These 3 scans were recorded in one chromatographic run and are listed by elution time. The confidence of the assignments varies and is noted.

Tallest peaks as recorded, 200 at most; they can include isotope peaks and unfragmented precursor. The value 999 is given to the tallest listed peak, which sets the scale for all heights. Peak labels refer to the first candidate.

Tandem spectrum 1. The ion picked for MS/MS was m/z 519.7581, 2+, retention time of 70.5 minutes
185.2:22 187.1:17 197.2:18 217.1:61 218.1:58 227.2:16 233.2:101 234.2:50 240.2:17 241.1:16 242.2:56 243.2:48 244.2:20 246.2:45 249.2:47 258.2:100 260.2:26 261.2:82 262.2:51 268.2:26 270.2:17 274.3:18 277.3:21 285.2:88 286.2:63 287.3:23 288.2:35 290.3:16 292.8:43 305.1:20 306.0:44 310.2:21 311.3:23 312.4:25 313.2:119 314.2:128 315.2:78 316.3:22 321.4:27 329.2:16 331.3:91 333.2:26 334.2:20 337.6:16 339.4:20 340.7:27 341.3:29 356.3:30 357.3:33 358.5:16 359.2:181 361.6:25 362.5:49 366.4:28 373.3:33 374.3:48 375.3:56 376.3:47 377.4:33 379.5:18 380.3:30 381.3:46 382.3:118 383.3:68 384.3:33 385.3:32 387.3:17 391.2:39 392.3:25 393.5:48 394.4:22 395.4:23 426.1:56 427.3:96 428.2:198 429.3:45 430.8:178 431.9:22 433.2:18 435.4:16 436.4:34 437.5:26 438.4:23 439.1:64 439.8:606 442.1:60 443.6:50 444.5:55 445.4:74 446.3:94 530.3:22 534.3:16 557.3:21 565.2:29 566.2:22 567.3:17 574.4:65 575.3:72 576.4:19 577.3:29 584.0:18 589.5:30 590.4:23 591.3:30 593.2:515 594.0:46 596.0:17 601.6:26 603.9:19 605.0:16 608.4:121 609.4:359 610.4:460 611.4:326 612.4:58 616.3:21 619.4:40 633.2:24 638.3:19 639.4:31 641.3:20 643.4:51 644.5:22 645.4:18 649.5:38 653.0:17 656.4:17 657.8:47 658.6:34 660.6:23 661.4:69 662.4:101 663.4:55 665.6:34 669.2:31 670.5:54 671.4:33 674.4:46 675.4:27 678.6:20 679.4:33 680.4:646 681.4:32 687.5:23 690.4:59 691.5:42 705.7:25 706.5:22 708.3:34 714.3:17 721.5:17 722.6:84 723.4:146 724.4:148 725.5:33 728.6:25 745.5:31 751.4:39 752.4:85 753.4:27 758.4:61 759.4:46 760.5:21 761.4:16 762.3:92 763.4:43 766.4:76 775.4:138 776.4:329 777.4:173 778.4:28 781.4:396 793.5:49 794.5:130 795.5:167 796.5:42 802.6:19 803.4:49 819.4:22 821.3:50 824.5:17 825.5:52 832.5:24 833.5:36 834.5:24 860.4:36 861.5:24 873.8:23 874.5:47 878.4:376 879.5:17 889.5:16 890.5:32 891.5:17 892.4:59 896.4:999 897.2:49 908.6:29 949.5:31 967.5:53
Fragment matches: 331.3 -> y3+, 446.3 -> y4+, 680.4 -> y6+, 781.4 -> y7+, 896.4 -> y8+, 967.5 -> y9+, 258.2 -> b3+, 359.2 -> b4+, 708.3 -> b7+, 892.4 -> b9+, 313.2 -> y3-H2O+, 314.2 -> y3-NH3+, 662.4 -> y6-H2O+, 382.3 -> y7-H2O++, 803.4 -> b8-H2O+, 428.2 -> y4-H2O+ or b5-H2O+, 593.2 -> b6+ or y5+, 663.4 -> y6-H2O+ isotope, 681.4 -> y6+ isotope
Leading candidate: AADTSFDLAK (0.99)
Modifications: none
Theoretical neutral mass: 1037.5029 Da
Matched intensity: 29%
Observed mass: 1037.502 Da

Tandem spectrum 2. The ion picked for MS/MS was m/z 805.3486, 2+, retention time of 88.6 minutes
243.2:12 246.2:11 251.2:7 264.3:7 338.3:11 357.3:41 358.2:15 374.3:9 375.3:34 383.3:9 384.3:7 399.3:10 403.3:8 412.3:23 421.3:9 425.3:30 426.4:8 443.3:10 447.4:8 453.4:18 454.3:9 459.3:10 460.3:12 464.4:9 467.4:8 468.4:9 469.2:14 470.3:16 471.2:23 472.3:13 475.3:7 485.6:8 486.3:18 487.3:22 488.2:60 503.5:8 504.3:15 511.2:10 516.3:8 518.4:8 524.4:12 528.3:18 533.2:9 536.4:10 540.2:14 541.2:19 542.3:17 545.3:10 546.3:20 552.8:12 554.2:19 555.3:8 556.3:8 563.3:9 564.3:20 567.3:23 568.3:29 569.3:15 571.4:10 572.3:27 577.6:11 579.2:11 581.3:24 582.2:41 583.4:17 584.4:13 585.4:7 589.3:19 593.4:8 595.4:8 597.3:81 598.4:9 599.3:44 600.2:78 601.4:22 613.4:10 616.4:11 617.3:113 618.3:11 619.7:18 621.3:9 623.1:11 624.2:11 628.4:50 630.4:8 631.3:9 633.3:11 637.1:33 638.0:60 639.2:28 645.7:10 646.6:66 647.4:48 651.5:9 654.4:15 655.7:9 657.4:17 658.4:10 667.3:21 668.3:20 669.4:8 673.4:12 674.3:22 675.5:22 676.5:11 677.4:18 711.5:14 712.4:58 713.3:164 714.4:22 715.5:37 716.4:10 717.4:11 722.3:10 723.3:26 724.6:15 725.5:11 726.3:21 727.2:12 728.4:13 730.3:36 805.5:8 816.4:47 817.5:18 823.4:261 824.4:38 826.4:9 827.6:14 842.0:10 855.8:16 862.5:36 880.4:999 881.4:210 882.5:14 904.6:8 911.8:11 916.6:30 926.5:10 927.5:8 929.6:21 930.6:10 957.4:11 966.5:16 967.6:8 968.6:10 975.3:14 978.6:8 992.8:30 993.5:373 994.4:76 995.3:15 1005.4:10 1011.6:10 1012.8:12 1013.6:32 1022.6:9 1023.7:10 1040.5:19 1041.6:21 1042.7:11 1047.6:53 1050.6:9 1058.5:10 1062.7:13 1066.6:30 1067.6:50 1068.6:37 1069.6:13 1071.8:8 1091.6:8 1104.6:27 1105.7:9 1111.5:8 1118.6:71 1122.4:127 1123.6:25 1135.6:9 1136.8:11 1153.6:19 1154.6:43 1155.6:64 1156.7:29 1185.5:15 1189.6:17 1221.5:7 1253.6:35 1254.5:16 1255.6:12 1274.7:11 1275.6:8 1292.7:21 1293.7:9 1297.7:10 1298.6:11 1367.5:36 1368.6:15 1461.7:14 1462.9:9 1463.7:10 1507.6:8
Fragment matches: 425.3 -> y3+, 597.3 -> y5+, 726.3 -> y6+, 823.4 -> y7+, 412.3 -> y7++, 880.4 -> y8+, 993.5 -> y9+, 1122.4 -> y10+, 1253.6 -> y11+, 1367.5 -> y12+, 357.3 -> b3+, 488.2 -> b4+, 617.3 -> b5+, 730.3 -> b6+, 1013.6 -> b9+, 1104.6 -> y10-H2O+, 471.2 -> b4-NH3+, 599.3 -> b5-H2O+, 600.2 -> b5-NH3+, 712.4 -> b6-H2O+, 713.3 -> b6-NH3+, 426.4 -> y3+ isotope, 598.4 -> y5+ isotope, 601.4 -> b5-NH3+ isotope, 618.3 -> b5+ isotope, 714.4 -> b6-NH3+ isotope, 727.2 -> y6+ isotope, 824.4 -> y7+ isotope, 881.4 -> y8+ isotope, 994.4 -> y9+ isotope, 1105.7 -> y10-H2O+ isotope, 1123.6 -> y10+ isotope, 1254.5 -> y11+ isotope, 1368.6 -> y12+ isotope
Leading candidate: LENMEIGPEGDM[Oxidation]MK (0.55); LENMEIGPEGDMM[Oxidation]K (0.45)
These differ only in where the modification sits.
Observed mass: 1608.683 Da

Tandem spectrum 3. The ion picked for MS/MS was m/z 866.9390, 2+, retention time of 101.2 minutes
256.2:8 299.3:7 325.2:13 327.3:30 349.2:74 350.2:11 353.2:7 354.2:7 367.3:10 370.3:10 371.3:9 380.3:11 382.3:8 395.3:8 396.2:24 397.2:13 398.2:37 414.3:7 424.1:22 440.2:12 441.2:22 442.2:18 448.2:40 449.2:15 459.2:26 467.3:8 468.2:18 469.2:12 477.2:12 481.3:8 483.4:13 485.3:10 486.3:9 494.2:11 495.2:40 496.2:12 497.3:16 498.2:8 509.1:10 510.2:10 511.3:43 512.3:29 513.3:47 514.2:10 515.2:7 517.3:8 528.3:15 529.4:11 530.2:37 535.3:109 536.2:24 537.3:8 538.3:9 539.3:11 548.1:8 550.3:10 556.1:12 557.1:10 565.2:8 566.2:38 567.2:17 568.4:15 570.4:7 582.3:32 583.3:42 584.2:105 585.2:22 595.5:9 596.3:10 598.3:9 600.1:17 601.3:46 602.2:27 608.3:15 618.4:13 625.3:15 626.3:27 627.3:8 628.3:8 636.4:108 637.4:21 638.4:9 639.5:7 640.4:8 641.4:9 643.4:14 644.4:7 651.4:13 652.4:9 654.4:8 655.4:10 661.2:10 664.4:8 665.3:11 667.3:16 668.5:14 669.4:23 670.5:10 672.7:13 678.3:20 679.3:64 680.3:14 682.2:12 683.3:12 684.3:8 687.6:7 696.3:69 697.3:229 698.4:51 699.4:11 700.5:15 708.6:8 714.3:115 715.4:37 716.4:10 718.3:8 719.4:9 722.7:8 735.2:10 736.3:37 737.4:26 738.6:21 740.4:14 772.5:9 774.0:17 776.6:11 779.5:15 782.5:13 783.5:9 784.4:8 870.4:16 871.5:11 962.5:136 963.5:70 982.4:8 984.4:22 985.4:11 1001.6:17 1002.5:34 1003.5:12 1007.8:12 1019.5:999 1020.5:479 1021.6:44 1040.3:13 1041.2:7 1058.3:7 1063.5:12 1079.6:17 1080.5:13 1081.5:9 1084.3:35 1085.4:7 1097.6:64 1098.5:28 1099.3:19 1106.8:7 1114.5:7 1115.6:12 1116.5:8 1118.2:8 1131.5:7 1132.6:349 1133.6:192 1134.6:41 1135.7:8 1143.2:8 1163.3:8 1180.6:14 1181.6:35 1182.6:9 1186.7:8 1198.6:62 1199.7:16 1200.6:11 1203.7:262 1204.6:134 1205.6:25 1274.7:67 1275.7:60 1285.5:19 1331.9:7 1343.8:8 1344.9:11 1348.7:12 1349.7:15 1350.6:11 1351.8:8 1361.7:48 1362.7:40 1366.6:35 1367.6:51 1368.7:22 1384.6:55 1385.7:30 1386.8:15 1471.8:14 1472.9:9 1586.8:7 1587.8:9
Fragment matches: 349.2 -> y3+, 448.2 -> y4+, 535.3 -> y5+, 636.4 -> y6+, 962.5 -> y9+, 1019.5 -> y10+, 1132.6 -> y11+, 1203.7 -> y12+, 1274.7 -> y13+, 1361.7 -> y14+, 459.2 -> b5+, 530.2 -> b6+, 601.3 -> b7+, 714.3 -> b8+, 984.4 -> b11+, 1097.6 -> b12+, 1198.6 -> b13+, 1384.6 -> b15+, 1002.5 -> y10-NH3+, 441.2 -> b5-H2O+, 513.3 -> b6-NH3+, 583.3 -> b7-H2O+, 584.2 -> b7-NH3+, 696.3 -> b8-H2O+, 697.3 -> b8-NH3+, 1181.6 -> b13-NH3+, 1366.6 -> b15-H2O+, 1367.6 -> b15-NH3+, 350.2 -> y3+ isotope, 449.2 -> y4+ isotope, 514.2 -> b6-NH3+ isotope, 536.2 -> y5+ isotope, 585.2 -> b7-NH3+ isotope, 637.4 -> y6+ isotope, 698.4 -> b8-NH3+ isotope, 715.4 -> b8+ isotope, 963.5 -> y9+ isotope, 985.4 -> b11+ isotope, 1003.5 -> y10-NH3+ isotope, 1020.5 -> y10+ isotope, 1098.5 -> b12+ isotope, 1133.6 -> y11+ isotope, 1182.6 -> b13-NH3+ isotope, 1199.7 -> b13+ isotope, 1204.6 -> y12+ isotope, 1275.7 -> y13+ isotope, 1362.7 -> y14+ isotope, 1368.7 -> b15-NH3+ isotope, 1385.7 -> b15+ isotope
Leading candidate: ADANSAALGVNLTSVSDK (0.99)
Modifications: none
Theoretical neutral mass: 1731.8639 Da
Matched intensity: 69%
Observed mass: 1731.863 Da

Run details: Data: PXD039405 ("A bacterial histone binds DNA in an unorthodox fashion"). Sample conditions: organism: Bdellovibrio bacteriovorus; material: cells; extract: sucrose gradient top fraction (soluble cytosolic proteins); method: LTQ Orbitrap Velos, CID, 120 min stepped gradient. Peptides were generated by digestion with trypsin. Fragmentation: CID. Low-resolution MS/MS; allow 0.5 m/z on fragment masses.